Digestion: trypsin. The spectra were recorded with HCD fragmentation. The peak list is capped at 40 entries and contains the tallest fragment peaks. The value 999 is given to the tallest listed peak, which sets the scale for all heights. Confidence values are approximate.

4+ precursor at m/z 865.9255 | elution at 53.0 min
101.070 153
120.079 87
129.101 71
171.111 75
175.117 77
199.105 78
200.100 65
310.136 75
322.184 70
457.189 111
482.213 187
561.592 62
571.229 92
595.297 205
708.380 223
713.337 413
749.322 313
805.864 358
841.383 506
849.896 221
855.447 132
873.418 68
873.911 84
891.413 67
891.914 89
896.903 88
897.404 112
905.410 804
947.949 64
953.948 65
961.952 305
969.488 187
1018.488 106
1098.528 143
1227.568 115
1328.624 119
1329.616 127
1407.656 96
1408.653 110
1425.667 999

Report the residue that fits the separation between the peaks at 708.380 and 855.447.
The match is phenylalanine (F): gap 147.067, residue mass 147.068.

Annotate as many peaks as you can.
| m/z | ion |
|---|---|
| 175.117 | y1 |
| 322.184 | y2 |
| 482.213 | y3 |
| 595.297 | y4 |
| 708.380 | y5 |
| 855.447 | y6 |
| 969.488 | y7 |
| 1098.528 | y8 |
| 1227.568 | y9 |
| 1328.624 | y10 |
| 1425.667 | y11 |
| 713.337 | y11^2 |
| 749.322 | b13^2 |
| 805.864 | b14^2 |
| 841.383 | b15^2 |
| 905.410 | b16^2 |
| 961.952 | b17^2 |
| 1018.488 | b18^2 |
| 1407.656 | y11-18 |
| 1408.653 | y11-17 |
| 896.903 | b16-17^2 |
| 171.111 | PT-28 internal |
| 199.105 | PT internal |
| 200.100 | AQ internal |
| 457.189 | PTEE internal |
| 571.229 | PTEEN internal |
| 101.070 | Q immonium |
| 120.079 | F immonium |
| 897.404 | b16-17^2 M+1 |
| 1329.616 | y10 M+1 |

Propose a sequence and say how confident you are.
YDKNSDGKIEM(ox)AELAQILPTEENFLLC(cam)FR
Estimated confidence: 99%
Not ruled out: none close

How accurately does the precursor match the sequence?
By calculation the m/z is 865.9245, which means an error of +1.1 ppm.

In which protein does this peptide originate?
Calretinin (CALB2, P22676), residues 75 to 103.

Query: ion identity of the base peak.
The ion observed at m/z 1425.667 is y11. It represents the last 11 residues (PTEENFLLCFR), charge 1+.